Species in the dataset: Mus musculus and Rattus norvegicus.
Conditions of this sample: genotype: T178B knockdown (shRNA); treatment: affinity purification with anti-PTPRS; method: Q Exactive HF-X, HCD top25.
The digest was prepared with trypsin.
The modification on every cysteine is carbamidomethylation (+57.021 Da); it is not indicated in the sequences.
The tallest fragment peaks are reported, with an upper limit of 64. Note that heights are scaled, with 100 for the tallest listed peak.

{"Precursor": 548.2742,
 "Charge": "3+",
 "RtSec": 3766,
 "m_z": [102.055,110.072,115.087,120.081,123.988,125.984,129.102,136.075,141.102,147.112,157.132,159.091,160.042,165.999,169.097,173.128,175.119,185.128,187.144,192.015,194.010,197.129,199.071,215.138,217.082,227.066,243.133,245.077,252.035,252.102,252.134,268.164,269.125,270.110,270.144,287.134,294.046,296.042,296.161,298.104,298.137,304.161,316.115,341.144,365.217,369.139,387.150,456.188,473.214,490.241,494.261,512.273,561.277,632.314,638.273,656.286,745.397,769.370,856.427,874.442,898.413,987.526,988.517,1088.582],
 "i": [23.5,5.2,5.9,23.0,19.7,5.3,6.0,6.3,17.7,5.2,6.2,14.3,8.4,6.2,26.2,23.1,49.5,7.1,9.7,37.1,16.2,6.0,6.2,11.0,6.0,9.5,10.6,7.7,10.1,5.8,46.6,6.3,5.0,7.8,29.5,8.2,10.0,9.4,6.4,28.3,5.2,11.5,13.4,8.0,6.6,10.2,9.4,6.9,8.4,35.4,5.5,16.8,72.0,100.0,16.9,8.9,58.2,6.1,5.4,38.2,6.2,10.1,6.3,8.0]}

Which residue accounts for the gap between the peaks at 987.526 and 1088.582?
The two peaks differ by 101.056; this matches threonine (T), residue mass 101.048.

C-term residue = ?
R, that is, arginine.

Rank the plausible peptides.
EDAAPATLELAAWER
Match confidence: high, 99%

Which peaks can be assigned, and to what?
m/z 102.055: a1
m/z 141.102: internal AP-CO
m/z 157.132: internal LA-CO
m/z 159.091: Imm-W
m/z 169.097: internal AP
m/z 175.119: y1
m/z 185.128: internal LA
m/z 187.144: internal TL-CO
m/z 197.129: internal TL-H2O
m/z 215.138: internal TL
m/z 217.082: a2
m/z 227.066: b2-H2O
m/z 243.133: internal LE
m/z 245.077: b2
m/z 252.134: internal PAT-H2O
m/z 270.144: internal PAT
m/z 287.134: y2-NH3
m/z 298.104: b3-H2O
m/z 304.161: y2
m/z 316.115: b3
m/z 369.139: b4-H2O
m/z 387.150: b4
m/z 473.214: y3-NH3
m/z 490.241: y3
m/z 494.261: y8^2
m/z 512.273: internal PATLE
m/z 561.277: y4
m/z 632.314: y5
m/z 638.273: b7-H2O
m/z 656.286: b7
m/z 745.397: y6
m/z 769.370: b8
m/z 856.427: y7-H2O
m/z 874.442: y7
m/z 898.413: b9
m/z 987.526: y8
m/z 1088.582: y9

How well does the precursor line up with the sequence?
The deviation from the calculated m/z of 548.2739 is +0.6 ppm.

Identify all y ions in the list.
y1, y2, y3, y4, y5, y6, y7, y8 and y9.

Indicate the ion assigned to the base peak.
m/z 632.314 is due to y5, that is, the last 5 residues (AAWER), charge 1+.

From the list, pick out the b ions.
b2, b3, b4, b7, b8 and b9.